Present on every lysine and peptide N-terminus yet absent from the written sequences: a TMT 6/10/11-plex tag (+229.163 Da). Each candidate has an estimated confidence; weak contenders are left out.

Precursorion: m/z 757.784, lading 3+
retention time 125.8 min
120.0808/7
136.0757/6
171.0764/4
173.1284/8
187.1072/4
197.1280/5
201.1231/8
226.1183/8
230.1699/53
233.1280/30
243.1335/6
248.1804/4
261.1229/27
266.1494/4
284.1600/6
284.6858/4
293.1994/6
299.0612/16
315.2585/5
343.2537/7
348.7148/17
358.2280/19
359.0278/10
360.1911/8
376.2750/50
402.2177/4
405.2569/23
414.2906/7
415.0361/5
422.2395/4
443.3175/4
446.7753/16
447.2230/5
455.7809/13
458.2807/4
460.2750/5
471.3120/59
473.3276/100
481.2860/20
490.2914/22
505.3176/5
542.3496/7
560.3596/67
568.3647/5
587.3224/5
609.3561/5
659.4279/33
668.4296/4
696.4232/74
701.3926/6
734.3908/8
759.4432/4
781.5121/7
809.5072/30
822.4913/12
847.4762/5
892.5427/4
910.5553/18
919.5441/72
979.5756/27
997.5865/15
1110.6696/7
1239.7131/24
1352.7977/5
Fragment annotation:
y1 +K	376.2750
y2 +P	473.3276
y3 +S	560.3596
y4 +V	659.4279
y5 +Y	822.4913
y6 +P	919.5441
y6 2+	460.2750
b1 +Q	358.2280
b2 +L	471.3120
b3 +P	568.3647
b4 +Q	696.4232
b5 +L	809.5072
b6 +T	910.5553
b7 +S	997.5865
b8 +L	1110.6696
b9 +E	1239.7131
b10 +L	1352.7977
y3-H2O	542.3496
b6-H2O	892.5427
b7-H2O	979.5756
a2	443.3175
a4	668.4296
a5	781.5121
int. SL-CO	173.1284
int. VS	187.1072
int. SL	201.1231
int. PQ	226.1183
int. PY-CO	233.1280
int. LE	243.1335
int. PY	261.1229
int. VSP-H2O	266.1494
int. VSP	284.1600
int. PYV	360.1911
int. PYVS	447.2230
Imm-Y	136.0757
cleaved tag	230.1699
Suggested sequence: QLPQLTSLELPYVSPK
Chance of being right: 0.99
Mods: only the fixed ones
Backbone bonds with an ion: 15 of 15
Residues the ladder does not order: none

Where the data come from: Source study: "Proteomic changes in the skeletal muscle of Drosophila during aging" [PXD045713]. The sample derives from Drosophila melanogaster. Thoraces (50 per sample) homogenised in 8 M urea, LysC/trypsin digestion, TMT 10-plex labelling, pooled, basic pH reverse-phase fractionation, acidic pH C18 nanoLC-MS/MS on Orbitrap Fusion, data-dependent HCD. Sample conditions: run type: fraction series; strain: w1118; material: thorax (skeletal muscle), male; mixed conditions: age 1 week and 8 weeks; fraction: 6. The enzyme used for digestion was trypsin. MS instrument: Orbitrap Fusion | fragmentation: HCD.